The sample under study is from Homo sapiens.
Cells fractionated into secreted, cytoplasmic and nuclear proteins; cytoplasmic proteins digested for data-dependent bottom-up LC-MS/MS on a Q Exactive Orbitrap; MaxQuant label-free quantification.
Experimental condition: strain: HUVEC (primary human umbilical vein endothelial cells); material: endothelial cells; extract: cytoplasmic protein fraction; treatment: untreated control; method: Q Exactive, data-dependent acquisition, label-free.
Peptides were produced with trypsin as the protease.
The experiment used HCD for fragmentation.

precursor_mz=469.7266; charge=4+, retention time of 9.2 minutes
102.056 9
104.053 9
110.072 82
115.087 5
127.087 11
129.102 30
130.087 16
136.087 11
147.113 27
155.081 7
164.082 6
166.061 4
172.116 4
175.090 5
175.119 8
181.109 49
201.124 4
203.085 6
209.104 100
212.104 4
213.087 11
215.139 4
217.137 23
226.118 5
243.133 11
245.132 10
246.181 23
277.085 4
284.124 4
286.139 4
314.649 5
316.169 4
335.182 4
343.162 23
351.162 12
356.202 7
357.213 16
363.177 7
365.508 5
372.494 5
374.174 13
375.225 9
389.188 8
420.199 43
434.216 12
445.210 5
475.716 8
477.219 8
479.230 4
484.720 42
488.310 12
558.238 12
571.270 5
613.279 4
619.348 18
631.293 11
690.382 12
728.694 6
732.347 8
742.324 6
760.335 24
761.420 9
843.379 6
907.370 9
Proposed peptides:
- HAPGAHGGPGEM[Oxidation]AAMIEVK [99%]
Mods: oxidation on M12
Elemental formula: C79H126N24O25S2
Calculated monoisotopic mass: 1874.8767 Da
Protein: Cadherin-5 (CDH5, P33151)
Residues: 694-712
Taxon: Homo sapiens
Observed mass: 1874.877 Da
Stretches of unproven order: H1-A2, P3-G4, P9-G10
Peak assignments: {"102.056": "imm E", "104.053": "imm M", "110.072": "imm H", "127.087": "int. PG-28", "129.102": "y1-18", "130.087": "y1-17", "147.113": "y1", "155.081": "int. PG", "175.090": "int. AM-28", "181.109": "a2", "203.085": "int. AM", "209.104": "b2", "212.104": "int. GGP", "215.139": "int. IE-28", "217.137": "int. MI-28", "226.118": "int. APG", "243.133": "int. IE", "245.132": "int. MI", "246.181": "y2", "277.085": "int. EM[Oxidation]", "284.124": "int. PGE", "286.139": "b6(2+)", "314.649": "b7(2+)", "316.169": "int. AMI", "335.182": "a4", "343.162": "b8(2+)", "357.213": "y3-18", "363.177": "b4", "372.494": "b12(3+)", "374.174": "int. MIE", "375.225": "y3", "420.199": "b10(2+)", "434.216": "b5", "445.210": "int. AMIE", "475.716": "b11-18(2+)", "477.219": "int. PGAHGG", "484.720": "b11(2+)", "488.310": "y4", "558.238": "b12(2+)", "571.270": "b6", "619.348": "y5", "690.382": "y6", "742.324": "b16-18(2+)", "761.420": "y7"}